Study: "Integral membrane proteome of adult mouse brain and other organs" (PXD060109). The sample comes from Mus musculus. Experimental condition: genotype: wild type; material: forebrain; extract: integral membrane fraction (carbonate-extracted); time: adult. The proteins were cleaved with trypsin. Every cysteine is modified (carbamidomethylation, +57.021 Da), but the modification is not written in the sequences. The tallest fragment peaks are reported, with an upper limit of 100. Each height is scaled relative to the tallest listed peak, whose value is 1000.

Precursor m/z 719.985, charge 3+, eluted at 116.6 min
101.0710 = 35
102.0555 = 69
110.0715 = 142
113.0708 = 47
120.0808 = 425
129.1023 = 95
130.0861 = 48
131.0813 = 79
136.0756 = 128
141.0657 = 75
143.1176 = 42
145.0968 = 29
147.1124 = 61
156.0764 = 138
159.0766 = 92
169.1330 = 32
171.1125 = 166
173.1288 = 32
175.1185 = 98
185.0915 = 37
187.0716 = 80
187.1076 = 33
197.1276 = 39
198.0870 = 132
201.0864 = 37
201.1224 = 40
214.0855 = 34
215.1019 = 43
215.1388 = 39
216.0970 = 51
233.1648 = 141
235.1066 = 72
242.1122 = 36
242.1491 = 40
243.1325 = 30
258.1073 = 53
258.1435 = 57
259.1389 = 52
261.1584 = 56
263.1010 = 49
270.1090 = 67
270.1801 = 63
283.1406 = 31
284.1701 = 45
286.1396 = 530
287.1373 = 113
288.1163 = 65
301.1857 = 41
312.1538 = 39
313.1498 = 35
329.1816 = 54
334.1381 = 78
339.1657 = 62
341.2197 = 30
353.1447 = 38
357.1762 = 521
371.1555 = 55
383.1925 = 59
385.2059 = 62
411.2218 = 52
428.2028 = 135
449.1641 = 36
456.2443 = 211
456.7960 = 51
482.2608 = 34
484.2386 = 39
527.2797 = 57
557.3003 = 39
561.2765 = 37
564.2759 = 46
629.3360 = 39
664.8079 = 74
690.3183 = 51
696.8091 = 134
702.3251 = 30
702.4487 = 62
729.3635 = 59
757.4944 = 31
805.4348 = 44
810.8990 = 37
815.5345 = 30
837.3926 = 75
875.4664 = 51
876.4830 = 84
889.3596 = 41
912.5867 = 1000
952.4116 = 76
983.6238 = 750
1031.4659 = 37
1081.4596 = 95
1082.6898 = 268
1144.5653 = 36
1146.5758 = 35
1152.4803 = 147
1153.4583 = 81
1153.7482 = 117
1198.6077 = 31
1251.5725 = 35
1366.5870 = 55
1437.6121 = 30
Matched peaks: {"y1": 147.1124, "y2": 284.1701, "y4": 561.2765, "y5": 690.3183, "y6": 837.3926, "y7": 952.4116, "y8": 1081.4596, "y9": 1152.4803, "y10": 1251.5725, "y11": 1366.5870, "y12": 1437.6121, "b2": 159.0766, "b3": 216.0970, "b4": 287.1373, "y1-H2O": 129.1023, "y1-NH3": 130.0861, "b2-H2O": 141.0657, "b3-H2O": 198.0870, "b10-H2O": 889.3596, "a2": 131.0813, "a4": 259.1389, "int TAD-H2O": 270.1090, "int ADV": 286.1396, "int TAD": 288.1163, "int ADF": 334.1381, "int ADVA": 357.1762, "int DFAD": 449.1641, "imm E": 102.0555, "imm H": 110.0715, "imm F": 120.0808, "imm Y": 136.0756}
What it could be: {"GTGATADFADVAEDFENYHK": 0.99}
PTMs: none | Calculated monoisotopic mass: 2156.9287 Da | Bonds covered: 14 of 19 | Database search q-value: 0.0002 | Protein: Neuropilin and tolloid-like protein 1 (Neto1, Q8R4I7) | Protein's organism: Mus musculus